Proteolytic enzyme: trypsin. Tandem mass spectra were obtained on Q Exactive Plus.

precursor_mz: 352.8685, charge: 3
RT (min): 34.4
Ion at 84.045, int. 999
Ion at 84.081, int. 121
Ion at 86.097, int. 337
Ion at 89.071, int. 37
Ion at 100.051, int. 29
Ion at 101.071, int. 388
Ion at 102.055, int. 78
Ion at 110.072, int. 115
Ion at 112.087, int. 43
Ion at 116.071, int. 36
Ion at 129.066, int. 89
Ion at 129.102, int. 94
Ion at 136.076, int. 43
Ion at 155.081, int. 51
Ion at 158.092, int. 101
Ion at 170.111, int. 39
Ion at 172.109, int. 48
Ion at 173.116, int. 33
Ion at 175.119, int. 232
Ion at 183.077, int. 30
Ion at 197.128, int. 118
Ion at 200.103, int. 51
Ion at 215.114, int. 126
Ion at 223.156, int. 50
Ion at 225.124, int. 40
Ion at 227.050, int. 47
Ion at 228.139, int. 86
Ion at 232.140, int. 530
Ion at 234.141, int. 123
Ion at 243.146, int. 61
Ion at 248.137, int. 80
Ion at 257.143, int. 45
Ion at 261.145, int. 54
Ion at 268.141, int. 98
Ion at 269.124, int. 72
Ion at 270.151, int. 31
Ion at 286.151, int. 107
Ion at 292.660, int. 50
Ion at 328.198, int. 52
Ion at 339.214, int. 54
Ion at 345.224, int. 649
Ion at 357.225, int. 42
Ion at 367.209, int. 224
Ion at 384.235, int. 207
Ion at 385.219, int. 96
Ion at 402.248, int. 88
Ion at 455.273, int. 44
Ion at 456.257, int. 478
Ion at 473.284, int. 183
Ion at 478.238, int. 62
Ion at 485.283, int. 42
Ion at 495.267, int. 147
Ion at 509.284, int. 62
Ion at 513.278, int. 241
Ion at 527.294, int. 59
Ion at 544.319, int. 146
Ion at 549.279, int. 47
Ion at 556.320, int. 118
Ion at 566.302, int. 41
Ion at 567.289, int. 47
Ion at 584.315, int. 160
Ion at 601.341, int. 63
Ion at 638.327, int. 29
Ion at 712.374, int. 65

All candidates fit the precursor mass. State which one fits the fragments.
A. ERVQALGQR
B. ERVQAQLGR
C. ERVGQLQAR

It's B: ERVQAQLGR.

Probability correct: 99%
Ion assignments:
ion	m/z
y1	175.119
y2	232.140
y3	345.224
y3 2+	173.116
y4	473.284
y5	544.319
b2	286.151
b3	385.219
b4	513.278
b4 2+	257.143
b5	584.315
b5 2+	292.660
b6	712.374
y1-NH3	158.092
y2-NH3	215.114
y3-NH3	328.198
y4-H2O	455.273
y4-NH3	456.257
y5-NH3	527.294
b2-H2O	268.141
b2-NH3	269.124
b3-H2O	367.209
b4-H2O	495.267
b4-H2O 2+	248.137
b5-H2O	566.302
b5-NH3	567.289
a1	102.055
a3	357.225
a4	485.283
a5	556.320
int. QA-CO	172.109
int. QA	200.103
int. RVQ	384.235
immonium E-H2O	84.045
immonium L/I	86.097
immonium Q	101.071
immonium R-NH3	112.087